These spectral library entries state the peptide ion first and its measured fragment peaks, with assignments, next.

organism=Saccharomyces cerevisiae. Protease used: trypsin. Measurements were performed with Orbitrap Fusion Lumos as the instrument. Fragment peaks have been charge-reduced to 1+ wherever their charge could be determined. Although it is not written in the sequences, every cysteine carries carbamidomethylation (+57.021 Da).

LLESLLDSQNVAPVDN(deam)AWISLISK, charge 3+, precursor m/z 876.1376
{197.128, 73} = int(PV)
{199.180, 132} = a2
{201.124, 41} = int(SL)
{227.175, 101} = b2
{234.145, 56} = y2
{242.150, 41}
{243.134, 45} = int(LE)
{312.156, 106} = int(PVD)
{425.239, 44} = b4-H2O
{427.184, 44} = int(PVDN(deam))
{443.250, 53} = b4
{528.342, 49} = a5
{538.326, 47} = b5-H2O
{547.346, 109} = y5
{556.333, 127} = b5
{660.428, 82} = y6
{669.418, 53} = b6
{707.878, 40} = y13^2+
{784.446, 117} = b7
{787.395, 284}
{846.508, 143} = y7
{857.444, 44}
{902.428, 60}
{915.466, 40}
{917.545, 191} = y8
{967.005, 60}
{981.514, 38}
{1031.463, 136}
{1032.572, 185} = y9
{1110.582, 41}
{1113.581, 190} = b10
{1144.550, 122}
{1147.601, 358} = y10
{1213.669, 39}
{1241.674, 39}
{1246.673, 127} = y11
{1283.690, 53} = b12
{1343.722, 999} = y12
{1414.759, 80} = y13
{1415.744, 61}
Probability correct: 99%